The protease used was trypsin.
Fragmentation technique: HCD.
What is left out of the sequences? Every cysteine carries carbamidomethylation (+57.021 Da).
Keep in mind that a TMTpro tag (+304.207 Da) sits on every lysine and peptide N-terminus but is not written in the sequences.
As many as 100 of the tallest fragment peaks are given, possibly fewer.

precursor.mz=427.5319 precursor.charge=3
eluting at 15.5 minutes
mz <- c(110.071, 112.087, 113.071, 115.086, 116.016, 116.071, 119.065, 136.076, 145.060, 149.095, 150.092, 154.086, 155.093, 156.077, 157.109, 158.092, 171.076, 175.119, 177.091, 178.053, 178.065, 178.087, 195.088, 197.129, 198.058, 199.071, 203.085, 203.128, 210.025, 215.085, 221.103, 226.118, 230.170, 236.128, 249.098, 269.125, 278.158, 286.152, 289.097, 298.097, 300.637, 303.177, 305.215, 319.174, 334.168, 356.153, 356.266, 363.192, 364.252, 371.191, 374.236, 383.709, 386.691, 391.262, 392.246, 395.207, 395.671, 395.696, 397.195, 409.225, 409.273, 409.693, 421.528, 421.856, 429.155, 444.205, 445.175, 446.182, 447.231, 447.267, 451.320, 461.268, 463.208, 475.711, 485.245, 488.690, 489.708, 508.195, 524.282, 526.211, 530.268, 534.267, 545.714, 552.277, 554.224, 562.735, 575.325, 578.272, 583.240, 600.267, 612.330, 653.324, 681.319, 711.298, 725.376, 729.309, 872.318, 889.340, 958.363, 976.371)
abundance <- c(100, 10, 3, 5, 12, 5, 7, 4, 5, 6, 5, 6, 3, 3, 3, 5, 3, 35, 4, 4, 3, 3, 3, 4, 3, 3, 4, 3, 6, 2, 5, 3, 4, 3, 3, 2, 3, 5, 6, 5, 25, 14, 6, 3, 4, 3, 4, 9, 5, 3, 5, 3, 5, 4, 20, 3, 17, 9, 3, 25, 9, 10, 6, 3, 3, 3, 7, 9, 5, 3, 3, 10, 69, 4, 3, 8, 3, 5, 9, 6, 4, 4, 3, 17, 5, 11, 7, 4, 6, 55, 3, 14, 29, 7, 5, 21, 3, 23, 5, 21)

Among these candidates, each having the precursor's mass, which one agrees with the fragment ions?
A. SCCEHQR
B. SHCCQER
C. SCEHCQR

Option: C; peptide: SCEHCQR.

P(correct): 0.99
Interpreted peaks:
  175.119 y1
  303.177 y2
  463.208 y3
  600.267 y4
  300.637 y4^2
  729.309 y5
  889.340 y6
  445.175 y6^2
  392.246 b1
  552.277 b2
  681.319 b3
  409.693 b4^2
  489.708 b5^2
  157.109 y1-H2O
  158.092 y1-NH3
  286.152 y2-NH3
  446.182 y3-NH3
  583.240 y4-NH3
  711.298 y5-H2O
  356.153 y5-H2O^2
  872.318 y6-NH3
  534.267 b2-H2O
  364.252 a1
  524.282 a2
  653.324 a3
  421.528 prec-H2O^3
  421.856 prec-NH3^3
  289.097 int CQ
  298.097 int HC
  110.071 Imm-H
  112.087 Imm-R-NH3
  305.215 cleaved tag